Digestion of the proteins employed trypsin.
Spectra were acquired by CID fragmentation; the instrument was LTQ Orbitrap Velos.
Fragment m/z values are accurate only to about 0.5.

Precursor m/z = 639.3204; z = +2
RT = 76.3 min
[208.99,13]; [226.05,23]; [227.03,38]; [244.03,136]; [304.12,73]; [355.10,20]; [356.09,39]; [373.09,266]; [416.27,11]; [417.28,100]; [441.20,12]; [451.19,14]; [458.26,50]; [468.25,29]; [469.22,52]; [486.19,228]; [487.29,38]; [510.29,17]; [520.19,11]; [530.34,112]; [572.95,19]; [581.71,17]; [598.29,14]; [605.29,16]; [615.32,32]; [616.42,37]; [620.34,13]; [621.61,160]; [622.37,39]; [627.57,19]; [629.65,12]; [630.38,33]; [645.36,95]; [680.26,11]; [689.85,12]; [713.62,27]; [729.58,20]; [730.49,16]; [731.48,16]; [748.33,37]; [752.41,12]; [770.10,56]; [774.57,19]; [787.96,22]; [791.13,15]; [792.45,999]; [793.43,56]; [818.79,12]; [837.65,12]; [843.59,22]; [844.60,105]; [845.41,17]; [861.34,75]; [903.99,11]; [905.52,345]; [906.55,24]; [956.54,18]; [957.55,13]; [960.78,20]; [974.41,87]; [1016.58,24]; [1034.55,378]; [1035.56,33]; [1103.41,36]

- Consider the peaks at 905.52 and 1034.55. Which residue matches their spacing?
  The distance between the peaks is 129.03, which fits the residue mass of glutamate (E), 129.04.

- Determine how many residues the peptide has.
  10 residues long.

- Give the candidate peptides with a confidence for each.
  DQEIFDLIER
Certainty: very high

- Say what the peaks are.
  226.05 b2-H2O, 227.03 b2-NH3, 244.03 b2, 304.12 y2, 356.09 b3-NH3, 373.09 b3, 417.28 y3, 458.26 a4, 468.25 b4-H2O, 469.22 b4-NH3, 486.19 b4, 487.29 b4 M+1, 530.34 y4, 615.32 b5-H2O, 630.38 parent-H2O++, 645.36 y5, 748.33 b6, 792.45 y6, 793.43 y6 M+1, 861.34 b7, 905.52 y7, 906.55 y7 M+1, 974.41 b8, 1016.58 y8-H2O, 1034.55 y8, 1035.56 y8 M+1, 1103.41 b9

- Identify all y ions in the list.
  y2, y3, y4, y5, y6, y7 and y8.

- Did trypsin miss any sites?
  Zero.